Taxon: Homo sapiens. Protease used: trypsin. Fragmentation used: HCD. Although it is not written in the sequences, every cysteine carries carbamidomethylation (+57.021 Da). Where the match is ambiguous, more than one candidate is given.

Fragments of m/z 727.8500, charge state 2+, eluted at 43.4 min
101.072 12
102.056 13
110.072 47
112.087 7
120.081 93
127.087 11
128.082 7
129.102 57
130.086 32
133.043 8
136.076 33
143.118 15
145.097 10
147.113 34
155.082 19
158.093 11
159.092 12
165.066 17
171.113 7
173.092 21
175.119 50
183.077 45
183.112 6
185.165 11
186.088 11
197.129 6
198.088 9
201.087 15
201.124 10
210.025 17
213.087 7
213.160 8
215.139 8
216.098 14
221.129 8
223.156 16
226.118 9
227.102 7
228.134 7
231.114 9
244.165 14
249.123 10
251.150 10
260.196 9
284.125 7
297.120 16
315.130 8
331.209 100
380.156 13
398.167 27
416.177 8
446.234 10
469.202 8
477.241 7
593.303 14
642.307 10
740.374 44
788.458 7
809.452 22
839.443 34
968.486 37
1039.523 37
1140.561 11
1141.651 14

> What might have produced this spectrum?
{"[Acetyl]-ASNTAEVFFDGVR": "firm, 99%"}

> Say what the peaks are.
- 331.209: y3
- 120.081: immonium F
- 175.119: y1
- 183.077: b2-H2O
- 740.374: y6
- 1039.523: y9
- 968.486: y8
- 839.443: y7
- 398.167: b4-H2O
- 173.092: a2
- 297.120: b3-H2O
- 201.087: b2
- 593.303: y5
- 216.098: NT internal
- 102.056: immonium E
- 1140.561: y10
- 158.093: y1-NH3
- 446.234: y4
- 198.088: NT-H2O internal
- 315.130: b3
- 416.177: b4
- 469.202: b5-H2O
- 112.087: immonium R-NH3

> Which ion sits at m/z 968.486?
m/z 968.486: y8, the last 8 residues (EVFFDGVR), charge 1+.